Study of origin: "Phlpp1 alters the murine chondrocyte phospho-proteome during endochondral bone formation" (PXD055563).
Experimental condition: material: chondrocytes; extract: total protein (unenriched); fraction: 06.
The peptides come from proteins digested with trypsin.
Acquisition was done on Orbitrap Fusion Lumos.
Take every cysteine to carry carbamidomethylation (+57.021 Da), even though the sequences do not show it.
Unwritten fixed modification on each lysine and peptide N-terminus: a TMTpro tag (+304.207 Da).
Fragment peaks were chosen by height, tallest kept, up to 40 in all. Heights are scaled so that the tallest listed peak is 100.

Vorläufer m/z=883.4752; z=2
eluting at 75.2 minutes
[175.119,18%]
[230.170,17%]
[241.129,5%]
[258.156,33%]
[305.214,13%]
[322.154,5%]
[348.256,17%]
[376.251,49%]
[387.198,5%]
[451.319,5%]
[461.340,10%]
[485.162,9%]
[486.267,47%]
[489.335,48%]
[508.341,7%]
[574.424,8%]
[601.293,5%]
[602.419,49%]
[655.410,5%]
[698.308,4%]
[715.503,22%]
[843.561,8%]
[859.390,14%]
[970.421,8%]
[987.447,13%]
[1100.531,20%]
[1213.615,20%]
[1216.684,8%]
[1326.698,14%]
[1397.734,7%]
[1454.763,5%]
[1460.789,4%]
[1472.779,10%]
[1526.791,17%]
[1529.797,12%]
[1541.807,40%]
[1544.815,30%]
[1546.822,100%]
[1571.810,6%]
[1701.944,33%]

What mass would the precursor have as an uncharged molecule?
The expression (m/z − 1.00728) × 2 evaluates to 1764.936 Da.

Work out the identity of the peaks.
y1 175.12 | y2 322.15 | b1 376.25 | b2 489.34 | b3 602.42 | b4 715.50 | b5 843.56 | b9 1216.68 | y2-64 258.16 | y3-64 387.20 | y4-64 486.27 | y5-64 601.29 | y8-64 859.39 | y9-64 987.45 | y10-64 1100.53 | y11-64 1213.62 | y12-64 1326.70 | a1 348.26 | a2 461.34 | a3 574.42 | intact tag 305.21

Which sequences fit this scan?
ALLIQGSNDVEM(ox)R (confidence 99%)

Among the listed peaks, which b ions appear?
b1, b2, b3, b4, b5 and b9.

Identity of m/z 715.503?
m/z: 715.503 | Ion: b4 | Description: the first 4 residues (ALLI), charge 1+

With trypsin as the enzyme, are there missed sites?
Count: 0.